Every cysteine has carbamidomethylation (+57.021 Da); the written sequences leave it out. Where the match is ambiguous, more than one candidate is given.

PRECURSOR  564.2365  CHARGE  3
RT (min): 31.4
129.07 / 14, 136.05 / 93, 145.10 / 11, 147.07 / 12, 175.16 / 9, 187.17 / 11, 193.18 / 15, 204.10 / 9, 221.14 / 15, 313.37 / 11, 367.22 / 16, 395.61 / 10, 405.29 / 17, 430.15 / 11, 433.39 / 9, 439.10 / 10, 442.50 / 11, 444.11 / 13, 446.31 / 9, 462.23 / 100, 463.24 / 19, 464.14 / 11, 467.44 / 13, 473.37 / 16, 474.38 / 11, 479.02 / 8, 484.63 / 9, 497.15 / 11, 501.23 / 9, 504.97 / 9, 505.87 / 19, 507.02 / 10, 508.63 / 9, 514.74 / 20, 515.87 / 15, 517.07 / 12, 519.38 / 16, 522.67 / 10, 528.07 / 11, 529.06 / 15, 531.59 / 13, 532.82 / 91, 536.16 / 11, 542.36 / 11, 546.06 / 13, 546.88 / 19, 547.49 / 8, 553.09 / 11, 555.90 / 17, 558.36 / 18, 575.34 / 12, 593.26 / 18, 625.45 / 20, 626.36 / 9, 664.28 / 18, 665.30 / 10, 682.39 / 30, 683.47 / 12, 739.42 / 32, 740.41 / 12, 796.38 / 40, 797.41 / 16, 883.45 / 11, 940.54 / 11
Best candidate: YGGGEEASGSGGGYGGGSGK, probability 0.99
Modified residues: none
Calculated mass: 1689.6867 Da
Explained intensity: 50%
Source protein: Keratin, type I cytoskeletal 9 (KRT9, P35527)
Position in protein: 600-619
Protein's organism: Homo sapiens
Neutral mass: 1689.688 Da
Order not fixed by the main ion series: Y1-G2, G3-E6, G16-S18
Ions assigned:
129.07 / 14 ?, 136.05 / 93 imm. Y, 145.10 / 11 ?, 147.07 / 12 y1+, 175.16 / 9 ?, 187.17 / 11 y2-NH3+, 193.18 / 15 a2+, 204.10 / 9 y2+, 221.14 / 15 b2+, 313.37 / 11 y7++, 367.22 / 16 ?, 395.61 / 10 ?, 405.29 / 17 y5+, 430.15 / 11 ?, 433.39 / 9 ?, 439.10 / 10 ?, 442.50 / 11 y11++, 444.11 / 13 ?, 446.31 / 9 ?, 462.23 / 100 y6+, 463.24 / 19 y6+ iso1, 464.14 / 11 ?, 467.44 / 13 ?, 473.37 / 16 ?, 474.38 / 11 ?, 479.02 / 8 ?, 484.63 / 9 ?, 497.15 / 11 ?, 501.23 / 9 ?, 504.97 / 9 ?, 505.87 / 19 ?, 507.02 / 10 ?, 508.63 / 9 ?, 514.74 / 20 ?, 515.87 / 15 ?, 517.07 / 12 ?, 519.38 / 16 ?, 522.67 / 10 ?, 528.07 / 11 ?, 529.06 / 15 ?, 531.59 / 13 ?, 532.82 / 91 ?, 536.16 / 11 ?, 542.36 / 11 ?, 546.06 / 13 ?, 546.88 / 19 ?, 547.49 / 8 ?, 553.09 / 11 ?, 555.90 / 17 ?, 558.36 / 18 prec-H2O+++, 575.34 / 12 ?, 593.26 / 18 b6+, 625.45 / 20 y7+, 626.36 / 9 y7+ iso1, 664.28 / 18 b7+, 665.30 / 10 ?, 682.39 / 30 y8+, 683.47 / 12 y8+ iso1, 739.42 / 32 y9+, 740.41 / 12 y9+ iso1, 796.38 / 40 y10+, 797.41 / 16 y10+ iso1, 883.45 / 11 y11+, 940.54 / 11 y12+

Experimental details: The sample originates from Homo sapiens. Conditions of this sample: material: neuron-derived exosomes from blood plasma; extract: L1CAM immunocapture, S-trap tryptic digest. Cleaved with trypsin. The peptide ions were fragmented by HCD; the mass spectrometer was Orbitrap Fusion. Fragment tolerance: 0.5 m/z.